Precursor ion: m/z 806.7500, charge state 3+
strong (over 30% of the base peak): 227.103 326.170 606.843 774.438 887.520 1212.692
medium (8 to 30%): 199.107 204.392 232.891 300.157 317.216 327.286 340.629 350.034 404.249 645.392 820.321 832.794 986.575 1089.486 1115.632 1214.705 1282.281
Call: LDLGSN[Deamidated]EFTEVPEVLEQLSGLK
Estimated confidence: moderate
Other contenders: LDLGSNEFTEVPEVLEQLSGLK as its M+1 isotope - very weak
The extra dalton could be deamidation or an isotope peak.
Source protein: Erbin (ERBIN, Q96RT1)
Precursor neutral mass: 2417.228 Da
Fragment ions, taking the likeliest candidate: y3 at 317.216; y4 at 404.249; y6 at 645.392; y7 at 774.438; y8 at 887.520; y9 at 986.575; y10 at 1115.632; y11 at 1212.692; y11^2+ at 606.843; b10-H2O at 1089.486; int(PE-CO) at 199.107; int(PE) at 227.103; int(EVP) at 326.170

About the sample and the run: Origin (species): Homo sapiens. The sample: material: cord blood-derived erythroid cells; fraction: SCX fraction 3; method: Q Exactive, label-free. Protease for the digest: trypsin. Frag. method: HCD.